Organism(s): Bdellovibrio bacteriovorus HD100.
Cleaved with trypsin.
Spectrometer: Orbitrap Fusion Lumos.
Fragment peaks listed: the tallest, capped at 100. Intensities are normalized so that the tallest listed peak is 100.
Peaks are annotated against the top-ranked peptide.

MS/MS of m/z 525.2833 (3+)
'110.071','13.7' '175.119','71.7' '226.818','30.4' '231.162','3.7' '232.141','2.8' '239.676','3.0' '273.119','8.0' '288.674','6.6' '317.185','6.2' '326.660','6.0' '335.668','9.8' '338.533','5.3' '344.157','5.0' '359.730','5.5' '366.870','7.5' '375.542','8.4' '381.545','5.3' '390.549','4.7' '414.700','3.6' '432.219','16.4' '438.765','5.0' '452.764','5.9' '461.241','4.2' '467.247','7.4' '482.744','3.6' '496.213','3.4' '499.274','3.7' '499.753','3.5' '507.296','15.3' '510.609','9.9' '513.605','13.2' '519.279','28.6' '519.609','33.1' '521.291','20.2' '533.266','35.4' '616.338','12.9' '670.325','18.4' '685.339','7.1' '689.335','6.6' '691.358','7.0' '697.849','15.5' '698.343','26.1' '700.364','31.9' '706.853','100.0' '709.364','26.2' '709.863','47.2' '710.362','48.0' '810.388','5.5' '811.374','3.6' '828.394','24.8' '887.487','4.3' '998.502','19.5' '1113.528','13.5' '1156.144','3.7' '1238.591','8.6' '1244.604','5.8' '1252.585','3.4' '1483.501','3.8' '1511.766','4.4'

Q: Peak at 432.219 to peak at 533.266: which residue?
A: Here the gap is 101.047, a match for threonine (T) with its residue mass of 101.048.

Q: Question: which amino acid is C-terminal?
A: Arginine, written R.

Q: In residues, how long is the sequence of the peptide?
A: The peptide has 12 residues.

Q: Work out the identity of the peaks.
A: immonium H (110.071) | y1 (175.119) | b1++ (231.162) | y2-NH3 (273.119) | b2++ (288.674) | b3++ (317.185) | y6-H2O++ (326.660) | y6++ (335.668) | y3-NH3 (344.157) | y8++ (414.700) | y4 (432.219) | b6++ (452.764) | y10++ (499.753) | parent-H2O+++ (519.279) | parent-NH3+++ (519.609) | b7++ (521.291) | y5 (533.266) | b3-NH3 (616.338) | y6 (670.325) | b11-H2O++ (691.358) | b11++ (700.364) | y8-H2O (810.388) | y8-NH3 (811.374) | y8 (828.394) | b6-NH3 (887.487) | y10 (998.502) | y11 (1113.528)

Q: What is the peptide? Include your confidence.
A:
1) (+304.21)-RDGIGTHTAADR (confidence 99%)